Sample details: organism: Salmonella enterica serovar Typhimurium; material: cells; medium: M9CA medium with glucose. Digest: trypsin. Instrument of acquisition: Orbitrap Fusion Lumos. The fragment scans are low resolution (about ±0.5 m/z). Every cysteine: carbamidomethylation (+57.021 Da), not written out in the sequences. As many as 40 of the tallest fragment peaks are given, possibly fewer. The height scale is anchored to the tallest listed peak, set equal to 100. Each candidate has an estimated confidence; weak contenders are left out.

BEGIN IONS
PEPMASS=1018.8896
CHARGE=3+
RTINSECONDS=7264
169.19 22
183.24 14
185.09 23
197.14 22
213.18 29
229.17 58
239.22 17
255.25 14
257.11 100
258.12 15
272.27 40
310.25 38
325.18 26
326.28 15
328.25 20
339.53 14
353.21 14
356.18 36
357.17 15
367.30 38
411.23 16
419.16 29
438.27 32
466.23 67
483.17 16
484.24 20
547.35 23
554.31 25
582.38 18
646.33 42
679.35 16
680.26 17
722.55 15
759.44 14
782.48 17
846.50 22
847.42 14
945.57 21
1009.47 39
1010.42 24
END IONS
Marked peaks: 272.27 is y2 +PR, 419.16 is y3 +M[+15.9949], 547.35 is y4 +Q, 646.33 is y5 +V, 759.44 is y6 +I, 846.50 is y7 +S, 1009.47 is y8 +Y, 257.11 is b2 +[+42.0106]-TL, 356.18 is b3 +V, 722.55 is b7, 411.23 is b8++ +V, 229.17 is a2, 328.25 is a3, 847.42 is y7 iso1, 1010.42 is y8 iso1
Match: [+42.0106]-TLVPVLGVPVQSAALSGVDSLYSIVQM[+15.9949]PR - toss-up, 40% / anything else - toss-up, 60%
Precursor neutral mass: 3053.647 Da